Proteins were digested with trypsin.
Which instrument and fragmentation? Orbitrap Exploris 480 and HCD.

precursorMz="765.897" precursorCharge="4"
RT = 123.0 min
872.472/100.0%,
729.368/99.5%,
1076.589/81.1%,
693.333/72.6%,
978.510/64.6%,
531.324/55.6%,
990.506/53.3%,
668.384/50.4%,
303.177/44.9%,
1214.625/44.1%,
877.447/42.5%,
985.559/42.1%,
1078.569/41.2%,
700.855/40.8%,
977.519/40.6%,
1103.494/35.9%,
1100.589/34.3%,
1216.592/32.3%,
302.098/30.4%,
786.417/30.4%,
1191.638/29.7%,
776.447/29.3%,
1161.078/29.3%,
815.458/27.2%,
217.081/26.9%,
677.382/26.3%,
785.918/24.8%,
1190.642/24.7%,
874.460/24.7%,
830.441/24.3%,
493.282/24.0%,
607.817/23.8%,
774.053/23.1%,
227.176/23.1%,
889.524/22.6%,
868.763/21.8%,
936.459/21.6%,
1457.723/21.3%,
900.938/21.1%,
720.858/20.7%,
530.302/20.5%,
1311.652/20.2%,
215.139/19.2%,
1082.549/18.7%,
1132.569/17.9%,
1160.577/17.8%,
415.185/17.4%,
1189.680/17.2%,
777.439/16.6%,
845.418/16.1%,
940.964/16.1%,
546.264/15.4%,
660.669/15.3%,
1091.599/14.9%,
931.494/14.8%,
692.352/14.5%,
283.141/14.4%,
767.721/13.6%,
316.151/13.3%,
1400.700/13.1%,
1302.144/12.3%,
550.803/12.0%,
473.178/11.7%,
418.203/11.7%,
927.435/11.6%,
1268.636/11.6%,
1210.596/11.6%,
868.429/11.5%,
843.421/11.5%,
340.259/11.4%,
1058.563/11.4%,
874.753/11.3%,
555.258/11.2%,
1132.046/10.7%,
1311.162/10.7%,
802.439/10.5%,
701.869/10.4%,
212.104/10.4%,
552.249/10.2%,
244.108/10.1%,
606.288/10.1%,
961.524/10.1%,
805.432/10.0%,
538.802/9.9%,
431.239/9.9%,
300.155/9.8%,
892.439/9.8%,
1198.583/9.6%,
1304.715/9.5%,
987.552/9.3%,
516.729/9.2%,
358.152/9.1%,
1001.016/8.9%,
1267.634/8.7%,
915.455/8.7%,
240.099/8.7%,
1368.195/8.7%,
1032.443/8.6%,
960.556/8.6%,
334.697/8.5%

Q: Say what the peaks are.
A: 244.108 -> internal GW | 283.141 -> b_3-18 | 300.155 -> internal LAD | 302.098 -> internal ADD | 334.697 -> y_6^2 | 358.152 -> internal GWN | 415.185 -> internal LADD | 431.239 -> internal PPHV | 473.178 -> internal GWND | 493.282 -> y_9^2 | 531.324 -> y_5 | 538.802 -> b_10^2 | 550.803 -> y_10^2 | 607.817 -> y_11^2 | 668.384 -> y_6 | 677.382 -> internal PPHVVF | 692.352 -> y_12-17^2 | 700.855 -> y_12^2 | 720.858 -> y_13-17^2 | 729.368 -> y_13^2 | 785.918 -> y_14^2 | 786.417 -> y_14^2 isotope | 802.439 -> b_15^2 | 815.458 -> y_7 | 830.441 -> b_8 | 843.421 -> y_15^2 | 872.472 -> y_8 | 892.439 -> y_16-17^2 | 900.938 -> y_16^2 | 915.455 -> b_17-17^2 | 927.435 -> y_17-18^2 | 936.459 -> y_17^2 | 977.519 -> b_9 | 985.559 -> y_9 | 1058.563 -> b_10-18 | 1076.589 -> b_10 | 1100.589 -> y_10 | 1189.680 -> b_11 | 1214.625 -> y_11 | 1400.700 -> y_12 | 1457.723 -> y_13

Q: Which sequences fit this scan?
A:
* ATQPPHVVFVLADDLGWNDLGFHGSVIR - 99%

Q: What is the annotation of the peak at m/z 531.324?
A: m/z 531.324 is assigned as y_5, that is, the last 5 residues (GSVIR), charge 1+.